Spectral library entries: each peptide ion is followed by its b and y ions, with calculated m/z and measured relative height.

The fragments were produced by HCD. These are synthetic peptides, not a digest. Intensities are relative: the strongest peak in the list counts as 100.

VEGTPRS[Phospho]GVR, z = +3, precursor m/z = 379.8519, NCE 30
175.1190:100 "y1+"
229.1183:54 "b2+"
331.2088:36 "y3+"
376.1842:40 "y6++"
455.2188:65 "y8++"
519.7401:27 "y9++"

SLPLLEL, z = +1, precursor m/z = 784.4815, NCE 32
201.1234:13 "b2+"
261.1445:7 "y2+"
298.1761:62 "b3+"
374.2286:14 "y3+"
411.2602:44 "b4+"
524.3442:12 "b5+"
584.3654:100 "y5+"

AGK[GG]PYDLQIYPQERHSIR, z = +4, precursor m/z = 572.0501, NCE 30
129.0659:4 "b2+"
175.1190:15 "y1+"
288.2030:2 "y2+"
334.7012:3 "y5++"
341.5212:5 "y8+++"
371.2037:40 "b3+"
373.6770:3 "b6++"
375.2350:2 "y3+"
395.8756:2 "y9+++"
399.2225:2 "y6++"
430.2191:4 "b7++"
463.2518:3 "y7++"
468.2565:2 "b4+"
511.7781:63 "y8++"
593.3098:76 "y9++"
631.3198:4 "b5+"
632.3220:5 "b10++"
638.9989:1 "y15+++"
649.8518:100 "y10++"
713.8811:49 "y11++"
746.3468:22 "b6+"
770.4232:13 "y12++"
827.9366:8 "y13++"
859.4308:11 "b7+"
909.4683:6 "y14++"
957.9947:7 "y15++"
987.4894:7 "b8+"
1022.5490:2 "y8+"

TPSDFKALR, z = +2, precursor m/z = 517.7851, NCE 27
175.1190:10 "y1+"
199.1077:16 "b2+"
286.1397:2 "b3+"
288.2030:3 "y2+"
317.7054:7 "y5++"
359.2401:10 "y3+"
375.2189:5 "y6++"
401.1667:10 "b4+"
418.7349:40 "y7++"
467.2613:100 "y8++"
487.3351:10 "y4+"
548.2351:2 "b5+"
634.4035:16 "y5+"
676.3301:3 "b6+"
747.3672:2 "b7+"
749.4304:13 "y6+"
836.4625:39 "y7+"
860.4512:2 "b8+"
933.5153:4 "y8+"

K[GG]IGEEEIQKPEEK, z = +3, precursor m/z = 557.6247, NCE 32
147.1128:10 "y1+"
276.1554:18 "y2+"
315.6765:2 "y5++"
356.2292:10 "b2+"
379.7058:2 "y6++"
405.1980:2 "y3+"
413.2507:1 "b3+"
436.2478:6 "y7++"
500.7691:6 "y8++"
502.2508:53 "y4+"
542.2933:5 "b4+"
565.2904:10 "y9++"
629.8117:4 "y10++"
630.3457:26 "y5+"
658.3224:100 "y11++"
671.3359:9 "b5+"
698.3594:3 "b11++"
714.8644:22 "y12++"
758.4043:20 "y6+"
762.8807:1 "b12++"
800.3785:19 "b6+"
871.4883:12 "y7+"
913.4625:5 "b7+"
1000.5309:6 "y8+"
1041.5211:5 "b8+"
1129.5735:4 "y9+"
1315.6376:2 "y11+"

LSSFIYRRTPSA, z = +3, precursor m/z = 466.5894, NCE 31
201.1234:4 "b2+"
274.1397:2 "y3+"
482.2722:2 "y8++"
555.8063:5 "y9++"
599.3224:47 "y10++"
642.8384:100 "y11++"

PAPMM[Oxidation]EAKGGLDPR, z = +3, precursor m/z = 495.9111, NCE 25
169.0972:14 "b2+"
175.1190:2 "y1+"
272.1717:100 "y2+"
607.7808:64 "b12++"
610.7917:1 "y11++"
614.3256:3 "y6+"
659.3181:21 "y12++"
673.2684:1 "b6+"
694.8367:3 "y13++"
744.3055:2 "b7+"

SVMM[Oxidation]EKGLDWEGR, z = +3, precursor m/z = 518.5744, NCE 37
175.1190:100 "y1+"
187.1077:26 "b2+"
232.1404:31 "y2+"
361.1830:22 "y3+"
390.1750:5 "b7++"
480.7485:17 "y8++"
547.2623:47 "y4+"
618.7875:12 "y10++"
662.2892:19 "y5+"
684.3077:10 "y11++"
775.3734:7 "y6+"
832.3948:57 "y7+"
960.4897:14 "y8+"
1089.5323:11 "y9+"

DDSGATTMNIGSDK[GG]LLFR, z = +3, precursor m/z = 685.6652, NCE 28
175.1190:9 "y1+"
231.0612:52 "b2+"
318.0932:9 "b3+"
322.1874:19 "y2+"
375.1147:8 "b4+"
435.2714:17 "y3+"
446.1518:13 "b5+"
453.2638:4 "y6++"
496.7798:3 "y7++"
525.2905:11 "y8++"
547.1995:3 "b6+"
548.3555:13 "y4+"
581.8326:11 "y9++"
638.8541:14 "y10++"
704.3743:20 "y11++"
754.8981:24 "y12++"
790.4934:11 "y5+"
805.4219:42 "y13++"
840.9406:11 "y14++"
869.4512:22 "y15++"
905.5203:9 "y6+"
912.9673:25 "y16++"
992.5524:19 "y7+"
1049.5739:100 "y8+"
1162.6578:20 "y9+"
1276.7008:22 "y10+"
1407.7413:8 "y11+"
1508.7889:2 "y12+"